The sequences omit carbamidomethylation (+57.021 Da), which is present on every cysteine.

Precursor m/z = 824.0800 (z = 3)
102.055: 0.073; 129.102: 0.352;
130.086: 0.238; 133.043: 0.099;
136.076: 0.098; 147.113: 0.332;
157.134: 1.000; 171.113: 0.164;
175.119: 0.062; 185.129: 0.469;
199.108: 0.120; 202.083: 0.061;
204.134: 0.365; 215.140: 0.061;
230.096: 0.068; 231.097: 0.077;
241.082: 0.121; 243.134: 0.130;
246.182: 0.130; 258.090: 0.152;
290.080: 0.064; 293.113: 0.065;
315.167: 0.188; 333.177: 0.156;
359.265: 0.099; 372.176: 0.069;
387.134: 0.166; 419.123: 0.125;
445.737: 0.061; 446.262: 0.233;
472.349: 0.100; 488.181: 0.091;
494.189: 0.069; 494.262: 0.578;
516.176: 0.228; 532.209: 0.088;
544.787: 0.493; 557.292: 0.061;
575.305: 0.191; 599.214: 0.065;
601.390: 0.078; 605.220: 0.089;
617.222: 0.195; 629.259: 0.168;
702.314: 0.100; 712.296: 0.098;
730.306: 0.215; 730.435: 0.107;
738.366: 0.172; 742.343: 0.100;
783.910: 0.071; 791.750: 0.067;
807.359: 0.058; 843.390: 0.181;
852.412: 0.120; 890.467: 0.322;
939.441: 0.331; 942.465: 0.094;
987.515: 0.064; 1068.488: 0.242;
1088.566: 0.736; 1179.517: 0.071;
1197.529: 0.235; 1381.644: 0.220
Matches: {"[+43.0058]-LASYLDKVRALEESNYELEGK": "good"}
Elemental formula: C108H172N28O38; Monoisotopic mass: 2469.2387 Da; Precursor mass error: -8.3 ppm; Share of listed intensity explained: 33%; Organism: Homo sapiens; Order taken from the database: L1-S3, Y4-R9, A10-L11
Fragment matches: Imm-E = 102.055, a1+ = 129.102, y1-NH3+ = 130.086, Imm-Y = 136.076, y1+ = 147.113, y2+ = 204.134, b3+ = 315.167, y3+ = 333.177, LEE internal = 372.176, y4+ = 446.262, ESNY internal = 494.189, y5-H2O+ = 557.292, y5+ = 575.305, y6+ = 738.366, y7+ = 852.412, y8+ = 939.441, y9+ = 1068.488, y10-H2O+ = 1179.517, y10+ = 1197.529, y12+ = 1381.644

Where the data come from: Taxon: Homo sapiens. Sample conditions: material: primary fibroblasts; treatment: untreated control; extract: nuclear protein fraction; method: LC-MS/MS Q Exactive, data-dependent, label-free. Enzyme: trypsin. Fragmentation: HCD.